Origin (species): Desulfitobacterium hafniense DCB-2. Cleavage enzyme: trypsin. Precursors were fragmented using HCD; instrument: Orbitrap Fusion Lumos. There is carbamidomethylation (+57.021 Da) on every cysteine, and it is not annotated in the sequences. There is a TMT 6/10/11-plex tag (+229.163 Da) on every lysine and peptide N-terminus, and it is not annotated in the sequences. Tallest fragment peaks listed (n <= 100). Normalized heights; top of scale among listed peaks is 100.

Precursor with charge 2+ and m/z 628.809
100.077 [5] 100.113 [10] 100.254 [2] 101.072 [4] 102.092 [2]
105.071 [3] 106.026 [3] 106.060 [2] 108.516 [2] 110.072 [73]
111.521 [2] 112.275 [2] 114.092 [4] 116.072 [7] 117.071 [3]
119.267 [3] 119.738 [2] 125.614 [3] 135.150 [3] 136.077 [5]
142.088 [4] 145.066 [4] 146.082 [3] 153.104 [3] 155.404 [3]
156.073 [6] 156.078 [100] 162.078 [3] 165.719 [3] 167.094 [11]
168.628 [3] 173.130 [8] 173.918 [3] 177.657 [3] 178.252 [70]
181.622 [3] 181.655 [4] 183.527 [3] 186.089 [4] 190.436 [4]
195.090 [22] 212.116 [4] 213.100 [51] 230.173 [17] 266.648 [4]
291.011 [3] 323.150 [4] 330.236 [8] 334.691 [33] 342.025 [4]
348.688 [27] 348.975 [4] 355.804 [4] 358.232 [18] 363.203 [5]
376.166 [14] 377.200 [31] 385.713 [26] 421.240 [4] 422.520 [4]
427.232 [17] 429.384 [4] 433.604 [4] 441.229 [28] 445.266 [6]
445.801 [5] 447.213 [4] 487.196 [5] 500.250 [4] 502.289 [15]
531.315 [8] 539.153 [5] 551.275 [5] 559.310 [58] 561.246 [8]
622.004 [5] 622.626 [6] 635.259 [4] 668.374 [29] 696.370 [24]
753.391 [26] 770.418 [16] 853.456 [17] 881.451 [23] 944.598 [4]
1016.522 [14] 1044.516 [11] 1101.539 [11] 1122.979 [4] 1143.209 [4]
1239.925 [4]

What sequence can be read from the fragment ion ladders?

The precursor, m/z 628.809 with charge state 2+, has neutral mass 1255.603 Da.

y ladder, starting at 19.018 for water plus a proton, read from the C-terminus:
y1 156.078: +137.060 = H
y2 213.100: +57.022 = G
y3 376.166: +163.066 = Y
y5 561.246: +185.080 = a gap, perhaps A + N, or G + Q
From the final y ion to the whole peptide (MH+): 695.36 = a stretch of undetermined residues

The b-ion series, read from the N-terminus, with a start of 1.007 (one proton):
b1 358.232: +357.225 = Q with the terminal +229.16
b2 445.266: +87.034 = S
b3 502.289: +57.023 = G
b4 559.310: +57.021 = G
b5 696.370: +137.060 = H
b6 753.391: +57.021 = G
b7 881.451: +128.060 = Q
b8 1044.516: +163.065 = Y
b9 1101.539: +57.023 = G
From the last b ion to the whole peptide (MH+ - H2O): 137.06 = H

So the match is QSGGHGQYGH, and its mass works out to 1255.590 Da.

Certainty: 0.99
Annotated peaks: imm(Q) = 101.072 | imm(H) = 110.072 | imm(Y) = 136.077 | y1 = 156.078 | int. GQ = 186.089 | y2-H2O = 195.090 | y2 = 213.100 | whole tag = 230.173 | int. HGQ = 323.150 | a1 = 330.236 | b5^2 = 348.688 | b1 = 358.232 | y3 = 376.166 | b6^2 = 377.200 | b7^2 = 441.229 | b2 = 445.266 | y4-NH3 = 487.196 | b3 = 502.289 | a4 = 531.315 | b9^2 = 551.275 | b4 = 559.310 | y5 = 561.246 | a5 = 668.374 | b5 = 696.370 | b6 = 753.391 | a7 = 853.456 | b7 = 881.451 | a8 = 1016.522 | b8 = 1044.516 | b9 = 1101.539